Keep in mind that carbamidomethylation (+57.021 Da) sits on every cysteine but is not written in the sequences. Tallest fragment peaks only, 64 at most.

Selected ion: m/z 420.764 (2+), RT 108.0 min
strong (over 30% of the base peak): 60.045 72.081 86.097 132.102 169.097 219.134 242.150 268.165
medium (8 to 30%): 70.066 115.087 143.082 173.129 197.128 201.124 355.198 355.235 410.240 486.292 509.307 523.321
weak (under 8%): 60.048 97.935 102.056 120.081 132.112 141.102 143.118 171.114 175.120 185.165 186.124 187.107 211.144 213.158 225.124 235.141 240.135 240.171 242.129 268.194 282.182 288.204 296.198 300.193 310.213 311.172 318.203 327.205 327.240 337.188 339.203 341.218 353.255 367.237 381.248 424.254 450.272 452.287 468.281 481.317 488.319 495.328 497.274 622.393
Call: AAVLPAVSL
Posterior probability: 0.99
PTMs: none | Backbone bonds with an ion: 7 of 8 | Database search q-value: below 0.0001 | Species: Nematostella vectensis | Observed mass: 839.513 Da | Order not shown by the fragments: none
Labelled peaks: y1+ +L = 132.102 | y2+ +S = 219.134 | y3+ +V = 318.203 | y5+ +PA = 486.292 | b2+ +AA = 143.082 | b3+ +V = 242.150 | b4+ +L = 355.235 | b5+ +P = 452.287 | b6+ +A = 523.321 | b7+ +V = 622.393 | y2-H2O+ = 201.124 | y3-H2O+ = 300.193 | y5-H2O+ = 468.281 | a2+ = 115.087 | a4+ = 327.240 | a6+ = 495.328 | PA-CO internal = 141.102 | AV-CO internal = 143.118 | PA internal = 169.097 | AV internal = 171.114 | VL-CO internal = 185.165 | VS internal = 187.107 | LP internal = 211.144 | VL internal = 213.158 | PAV internal = 268.165 | LPA internal = 282.182 | VLP internal = 310.213 | PAVS internal = 355.198 | AVLP internal = 381.248 | imm S = 60.045 | imm P = 70.066 | imm V = 72.081 | imm L/I = 86.097

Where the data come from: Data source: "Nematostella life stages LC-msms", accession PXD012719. The sample analysed here came from Nematostella vectensis. enzyme=trypsin. Instrument used: Q Exactive. Fragmentation used: HCD.